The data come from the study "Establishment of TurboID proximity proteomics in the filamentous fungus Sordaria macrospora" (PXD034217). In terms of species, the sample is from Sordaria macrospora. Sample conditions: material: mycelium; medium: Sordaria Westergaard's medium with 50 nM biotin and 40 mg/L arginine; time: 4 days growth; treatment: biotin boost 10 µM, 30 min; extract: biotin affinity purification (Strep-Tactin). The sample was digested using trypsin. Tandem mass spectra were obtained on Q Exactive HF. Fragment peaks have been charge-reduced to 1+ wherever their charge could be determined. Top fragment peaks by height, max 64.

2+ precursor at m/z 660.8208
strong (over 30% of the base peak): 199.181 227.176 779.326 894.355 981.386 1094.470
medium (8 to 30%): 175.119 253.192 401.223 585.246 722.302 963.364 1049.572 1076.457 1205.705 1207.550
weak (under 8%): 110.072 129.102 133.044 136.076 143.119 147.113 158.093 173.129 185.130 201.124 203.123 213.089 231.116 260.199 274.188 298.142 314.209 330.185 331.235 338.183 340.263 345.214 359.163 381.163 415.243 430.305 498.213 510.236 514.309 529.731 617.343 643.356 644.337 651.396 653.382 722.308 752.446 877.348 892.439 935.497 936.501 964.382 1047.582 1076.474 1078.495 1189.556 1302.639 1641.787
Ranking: {"LLLSDGHSC(cam)YR": 0.99}
Molecular formula: C56H89N17O18S; Mass error: -1.6 ppm; Share of listed intensity explained: 74%; Bond coverage: 10 of 10; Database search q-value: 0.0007; Source protein: 40S ribosomal protein S6 (SMACR_06262, A0A8S8ZJN1); Location: 56-66; Taxon: Sordaria macrospora; Measured neutral mass: 1319.627 Da; Stretches of unproven order: none
Peak identities: 1094.470 [y9] | 981.386 [y8] | 199.181 [a2] | 227.176 [b2] | 779.326 [y6] | 894.355 [y7] | 585.246 [y4] | 1207.550 [y10] | 175.119 [y1] | 1076.457 [y9-H2O] | 722.302 [y5] | 201.124 [internal LS] | 498.213 [y3] | 173.129 [internal LS-CO] | 136.076 [immonium Y] | 110.072 [immonium H] | 338.183 [y2] | 158.093 [y1-NH3] | 340.263 [b3] | 133.044 [immonium C(cam)] | 314.209 [internal LLS] | 381.163 [y6-H2O^2+]